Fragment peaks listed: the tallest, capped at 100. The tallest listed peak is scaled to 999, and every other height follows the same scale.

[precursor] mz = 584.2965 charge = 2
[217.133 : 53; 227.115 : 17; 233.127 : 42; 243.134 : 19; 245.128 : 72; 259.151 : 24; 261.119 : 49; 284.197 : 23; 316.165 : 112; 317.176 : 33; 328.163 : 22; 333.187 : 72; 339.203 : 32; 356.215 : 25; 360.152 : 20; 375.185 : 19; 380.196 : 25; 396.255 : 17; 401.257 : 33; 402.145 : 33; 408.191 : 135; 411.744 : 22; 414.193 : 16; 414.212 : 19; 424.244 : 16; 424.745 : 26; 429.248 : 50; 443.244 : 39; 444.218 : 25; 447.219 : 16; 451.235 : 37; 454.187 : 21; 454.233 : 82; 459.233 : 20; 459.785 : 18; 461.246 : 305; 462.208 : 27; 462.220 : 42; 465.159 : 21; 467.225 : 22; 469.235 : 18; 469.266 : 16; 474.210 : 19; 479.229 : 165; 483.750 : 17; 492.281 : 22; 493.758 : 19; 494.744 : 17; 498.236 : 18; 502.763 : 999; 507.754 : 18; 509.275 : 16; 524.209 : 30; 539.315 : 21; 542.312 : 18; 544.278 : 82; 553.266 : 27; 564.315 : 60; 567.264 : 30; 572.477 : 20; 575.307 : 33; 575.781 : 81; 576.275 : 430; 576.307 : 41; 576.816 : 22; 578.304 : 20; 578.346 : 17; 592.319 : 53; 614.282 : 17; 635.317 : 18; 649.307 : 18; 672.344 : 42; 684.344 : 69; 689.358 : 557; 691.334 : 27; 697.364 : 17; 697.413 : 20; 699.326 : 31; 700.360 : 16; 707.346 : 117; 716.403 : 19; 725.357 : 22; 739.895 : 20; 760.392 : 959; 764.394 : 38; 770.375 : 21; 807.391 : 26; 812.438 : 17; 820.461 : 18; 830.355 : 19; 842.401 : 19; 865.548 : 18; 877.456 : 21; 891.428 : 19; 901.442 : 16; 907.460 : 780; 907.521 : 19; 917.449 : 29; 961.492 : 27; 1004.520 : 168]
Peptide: YPFAIDQGTR
Match probability: 0.99
Next best: none in contention
Formula: C53H78N14O16; Calculated mass: 1166.5720 Da; Precursor mass error: +5.5 ppm; Share of listed intensity explained: 77%; Cleavages seen: 7 of 9; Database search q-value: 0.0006
Explained peaks:
y3	333.19
y4	461.25
y5	576.28
y6	689.36
y7	760.39
y8	907.46
y8^2	454.23
y9	1004.52
y9^2	502.76
b2	261.12
b3	408.19
b4	479.23
b5	592.32
b6	707.35
y3-NH3	316.17
y4-H2O	443.24
y4-NH3	444.22
y6-NH3	672.34
y9-H2O^2	493.76
a2	233.13
a3	380.20
a4	451.24
a5	564.32
p-NH3^2	575.78
int. PF-CO	217.13
int. PF	245.13
int. PFAI	429.25
int. PFAID	544.28

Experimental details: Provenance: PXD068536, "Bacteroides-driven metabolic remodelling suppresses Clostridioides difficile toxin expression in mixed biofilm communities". The sample originates from Phocaeicola dorei CL02T00C15. Sample details: strain: CL02T00C15; medium: SAB+ broth. Digestion of the proteins employed trypsin. Tandem mass spectra were obtained on timsTOF Pro.